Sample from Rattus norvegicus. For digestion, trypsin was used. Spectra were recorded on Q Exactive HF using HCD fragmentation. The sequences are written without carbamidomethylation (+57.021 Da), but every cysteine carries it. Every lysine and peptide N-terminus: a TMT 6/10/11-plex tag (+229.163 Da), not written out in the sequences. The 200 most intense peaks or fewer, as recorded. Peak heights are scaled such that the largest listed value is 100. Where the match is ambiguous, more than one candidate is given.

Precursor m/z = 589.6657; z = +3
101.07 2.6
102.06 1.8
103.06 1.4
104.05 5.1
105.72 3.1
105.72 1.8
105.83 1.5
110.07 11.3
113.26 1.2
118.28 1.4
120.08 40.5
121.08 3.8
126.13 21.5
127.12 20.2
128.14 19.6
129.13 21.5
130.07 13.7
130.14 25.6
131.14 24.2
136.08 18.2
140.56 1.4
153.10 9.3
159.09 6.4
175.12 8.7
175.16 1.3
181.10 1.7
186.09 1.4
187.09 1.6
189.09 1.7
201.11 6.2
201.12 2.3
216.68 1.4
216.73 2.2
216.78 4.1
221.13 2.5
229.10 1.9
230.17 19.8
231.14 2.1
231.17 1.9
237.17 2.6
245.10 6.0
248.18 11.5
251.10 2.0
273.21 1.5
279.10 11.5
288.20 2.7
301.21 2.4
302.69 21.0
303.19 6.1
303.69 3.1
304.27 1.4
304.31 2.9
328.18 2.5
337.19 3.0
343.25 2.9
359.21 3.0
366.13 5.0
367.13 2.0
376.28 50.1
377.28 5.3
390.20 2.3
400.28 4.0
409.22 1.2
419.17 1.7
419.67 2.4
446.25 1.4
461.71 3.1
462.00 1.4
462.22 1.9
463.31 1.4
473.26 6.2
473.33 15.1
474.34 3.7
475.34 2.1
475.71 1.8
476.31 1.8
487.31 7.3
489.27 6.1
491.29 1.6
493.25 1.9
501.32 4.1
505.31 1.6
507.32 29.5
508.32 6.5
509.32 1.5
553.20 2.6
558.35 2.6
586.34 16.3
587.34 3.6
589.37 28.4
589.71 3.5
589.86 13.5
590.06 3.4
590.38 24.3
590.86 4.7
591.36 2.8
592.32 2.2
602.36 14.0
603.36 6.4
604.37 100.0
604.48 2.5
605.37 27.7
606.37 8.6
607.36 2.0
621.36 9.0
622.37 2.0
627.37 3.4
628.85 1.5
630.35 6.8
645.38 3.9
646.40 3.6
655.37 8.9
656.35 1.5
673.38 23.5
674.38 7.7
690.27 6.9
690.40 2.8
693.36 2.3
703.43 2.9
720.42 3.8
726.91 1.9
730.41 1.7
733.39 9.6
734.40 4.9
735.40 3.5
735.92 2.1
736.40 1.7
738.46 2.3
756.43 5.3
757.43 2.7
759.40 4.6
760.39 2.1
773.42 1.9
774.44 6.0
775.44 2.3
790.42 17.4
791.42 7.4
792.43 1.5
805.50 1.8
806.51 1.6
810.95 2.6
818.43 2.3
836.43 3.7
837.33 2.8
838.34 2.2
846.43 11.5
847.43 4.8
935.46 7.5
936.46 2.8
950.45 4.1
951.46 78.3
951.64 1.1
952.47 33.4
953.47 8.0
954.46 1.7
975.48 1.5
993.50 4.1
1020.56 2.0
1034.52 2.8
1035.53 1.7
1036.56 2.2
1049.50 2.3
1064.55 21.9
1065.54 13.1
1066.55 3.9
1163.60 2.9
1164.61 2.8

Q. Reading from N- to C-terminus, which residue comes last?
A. The residue is lysine (K).

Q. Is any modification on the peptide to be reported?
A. No modification to report.

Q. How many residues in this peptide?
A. The peptide is 11 residues long.

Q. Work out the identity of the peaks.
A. 102.06 immonium E | 104.05 immonium M | 126.13 reporter ion | 127.12 reporter ion | 128.14 reporter ion | 129.13 reporter ion | 130.14 reporter ion | 131.14 reporter ion | 136.08 immonium Y | 201.11 int. PM-CO | 201.12 int. LS | 229.10 int. PM | 230.17 cleaved tag | 231.17 cleaved tag iso1 | 251.10 int. SY | 279.10 int. YD | 302.69 y3 2+ | 303.19 y3 2+ iso1 | 303.69 y3 2+ iso2 | 328.18 int. DLV | 359.21 b1 | 366.13 int. SYD | 367.13 int. SYD iso1 | 376.28 y1 | 377.28 y1 iso1 | 473.26 b2 | 507.32 y2 | 508.32 y2 iso1 | 509.32 y2 iso2 | 558.35 a3 | 586.34 b3 | 587.34 b3 iso1 | 604.37 y3 | 605.37 y3 iso1 | 655.37 b4-H2O | 673.38 b4 | 674.38 b4 iso1 | 703.43 y4 | 818.43 b5-H2O | 836.43 b5 | 951.46 b6 | 952.47 b6 iso1 | 953.47 b6 iso2 | 1036.56 a7 | 1064.55 b7 | 1065.54 b7 iso1 | 1066.55 b7 iso2

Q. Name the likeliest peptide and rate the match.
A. ENLSYDLVPMK (confidence 99%)